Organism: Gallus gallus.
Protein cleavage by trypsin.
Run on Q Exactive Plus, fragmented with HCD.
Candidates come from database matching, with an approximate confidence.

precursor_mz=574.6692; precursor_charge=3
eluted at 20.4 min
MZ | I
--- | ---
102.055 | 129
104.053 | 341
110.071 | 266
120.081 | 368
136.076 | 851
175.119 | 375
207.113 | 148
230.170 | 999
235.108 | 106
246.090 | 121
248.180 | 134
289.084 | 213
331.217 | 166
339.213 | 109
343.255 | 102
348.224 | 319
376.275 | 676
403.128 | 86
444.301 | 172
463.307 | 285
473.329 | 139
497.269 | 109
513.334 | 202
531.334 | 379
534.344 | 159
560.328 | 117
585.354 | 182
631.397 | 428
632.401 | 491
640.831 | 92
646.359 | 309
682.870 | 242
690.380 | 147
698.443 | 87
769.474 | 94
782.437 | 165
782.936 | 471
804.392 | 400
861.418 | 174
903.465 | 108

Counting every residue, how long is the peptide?
A total of 10 residues.

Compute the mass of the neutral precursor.
Neutral mass: 1720.986 Da; formula: (m/z − 1.00728) × 3.

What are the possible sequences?
1) [TMT6plex]-LNQLAEEYRK[TMT6plex] (very high)

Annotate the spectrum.
230.170 is cleaved tag, 136.076 is Imm-Y, 376.275 is y1, 348.224 is y3^2, 585.354 is b3, 690.380 is y9^2, 102.055 is Imm-E, 560.328 is y7-H2O^2, 343.255 is b1, 769.474 is b5, 698.443 is b4

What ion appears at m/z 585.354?
That peak, m/z 585.354, is b3: the first 3 residues (LNQ), charge 1+.